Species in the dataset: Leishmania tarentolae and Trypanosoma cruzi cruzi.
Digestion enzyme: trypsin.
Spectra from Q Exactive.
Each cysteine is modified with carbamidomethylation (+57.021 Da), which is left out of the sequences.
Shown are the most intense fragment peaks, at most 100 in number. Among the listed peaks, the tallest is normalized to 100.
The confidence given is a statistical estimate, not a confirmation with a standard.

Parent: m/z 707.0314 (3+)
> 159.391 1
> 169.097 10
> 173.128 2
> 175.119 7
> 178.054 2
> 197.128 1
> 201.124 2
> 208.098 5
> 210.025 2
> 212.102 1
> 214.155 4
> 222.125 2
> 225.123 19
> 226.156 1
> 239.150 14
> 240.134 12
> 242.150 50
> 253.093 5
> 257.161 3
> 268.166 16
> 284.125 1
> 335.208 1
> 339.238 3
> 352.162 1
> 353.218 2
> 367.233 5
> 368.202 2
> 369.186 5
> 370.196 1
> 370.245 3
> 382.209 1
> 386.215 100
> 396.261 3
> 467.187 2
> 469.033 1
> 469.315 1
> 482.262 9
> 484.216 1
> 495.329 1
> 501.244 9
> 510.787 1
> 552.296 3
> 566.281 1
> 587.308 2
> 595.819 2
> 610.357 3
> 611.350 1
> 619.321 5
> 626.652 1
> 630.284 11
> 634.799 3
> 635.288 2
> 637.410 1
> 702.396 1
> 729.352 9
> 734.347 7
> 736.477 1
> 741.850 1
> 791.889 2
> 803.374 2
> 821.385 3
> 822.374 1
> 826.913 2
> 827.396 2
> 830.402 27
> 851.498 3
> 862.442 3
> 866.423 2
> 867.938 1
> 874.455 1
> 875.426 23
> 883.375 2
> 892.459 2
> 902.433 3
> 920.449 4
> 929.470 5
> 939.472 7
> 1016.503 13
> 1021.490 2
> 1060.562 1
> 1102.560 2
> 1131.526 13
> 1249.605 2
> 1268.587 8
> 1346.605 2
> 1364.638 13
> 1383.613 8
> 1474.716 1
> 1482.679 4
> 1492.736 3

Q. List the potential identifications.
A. LQKPAVVDHDSVTVEDPNR
Estimated confidence: high

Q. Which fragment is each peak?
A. 175.119 (y(1)); 386.215 (y(3)); 501.244 (y(4)); 630.284 (y(5)); 729.352 (y(6)); 830.402 (y(7)); 929.470 (y(8)); 1016.503 (y(9)); 1131.526 (y(10)); 1268.587 (y(11)); 634.799 (y(11)(2+)); 1383.613 (y(12)); 1482.679 (y(13)); 741.850 (y(13)(2+)); 875.426 (y(16)(2+)); 939.472 (y(17)(2+)); 626.652 (y(17)(3+)); 242.150 (b(2)); 370.245 (b(3)); 637.410 (b(6)); 736.477 (b(7)); 851.498 (b(8)); 552.296 (b(10)(2+)); 595.819 (b(11)(2+)); 368.202 (y(3)-H2O); 369.186 (y(3)-NH3); 484.216 (y(4)-NH3); 866.423 (y(16)-H2O(2+)); 225.123 (b(2)-NH3); 353.218 (b(3)-NH3); 214.155 (a(2)); 169.097 (internal-PA); 173.128 (internal-VT-CO); 201.124 (internal-VT); 212.102 (internal-PN); 226.156 (internal-KP); 253.093 (internal-DH); 257.161 (internal-QK); 268.166 (internal-PAV); 352.162 (internal-VDH); 367.233 (internal-PAVV); 396.261 (internal-KPAV); 467.187 (internal-VDHD); 482.262 (internal-PAVVD); 619.321 (internal-PAVVDH)